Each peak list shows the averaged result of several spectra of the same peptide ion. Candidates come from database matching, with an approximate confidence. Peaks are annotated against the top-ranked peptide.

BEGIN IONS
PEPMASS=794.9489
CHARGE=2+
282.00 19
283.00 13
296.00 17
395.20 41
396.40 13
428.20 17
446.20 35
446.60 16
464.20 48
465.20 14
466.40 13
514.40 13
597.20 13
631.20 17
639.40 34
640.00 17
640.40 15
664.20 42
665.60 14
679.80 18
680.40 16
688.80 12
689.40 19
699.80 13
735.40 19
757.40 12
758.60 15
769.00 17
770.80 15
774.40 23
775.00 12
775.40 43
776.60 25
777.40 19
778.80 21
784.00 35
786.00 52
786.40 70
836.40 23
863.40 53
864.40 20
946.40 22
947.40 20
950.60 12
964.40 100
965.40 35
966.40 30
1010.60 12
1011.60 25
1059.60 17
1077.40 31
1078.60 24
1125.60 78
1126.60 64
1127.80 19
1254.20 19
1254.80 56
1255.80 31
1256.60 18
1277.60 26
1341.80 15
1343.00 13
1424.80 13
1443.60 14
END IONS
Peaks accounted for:
| m/z | ion |
|---|---|
| 464.20 | y4 |
| 735.40 | y6 +RD |
| 863.40 | y8 +AG |
| 964.40 | y9 +T |
| 1077.40 | y10 +L |
| 1277.60 | y12 +SL |
| 639.40 | y12 2+ |
| 688.80 | y13 2+ +V |
| 1010.60 | b10 |
| 1125.60 | b11 +D |
| 1254.80 | b12 +E |
| 1341.80 | b13 +S |
| 446.20 | y4-H2O |
| 946.40 | y9-H2O |
| 836.40 | b9-H2O |
| 1424.80 | b14-H2O |
| 786.00 | prec-H2O 2+ |
| 465.20 | y4 13C |
| 864.40 | y8 13C |
| 965.40 | y9 13C |
| 1078.60 | y10 13C |
| 1126.60 | b11 13C |
| 1255.80 | b12 13C |
| 1343.00 | b13 13C |
Suggested sequence: VLVSLLTAGRDESTK
Certainty: firm, 99%
Other candidates: none
Formula: C68H121N19O24
Bonds covered: 10 of 14

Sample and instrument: The sample originates from Danio rerio. Peptide fragmentation: CID. Fragments were measured at unit resolution, so match them within 0.5 m/z.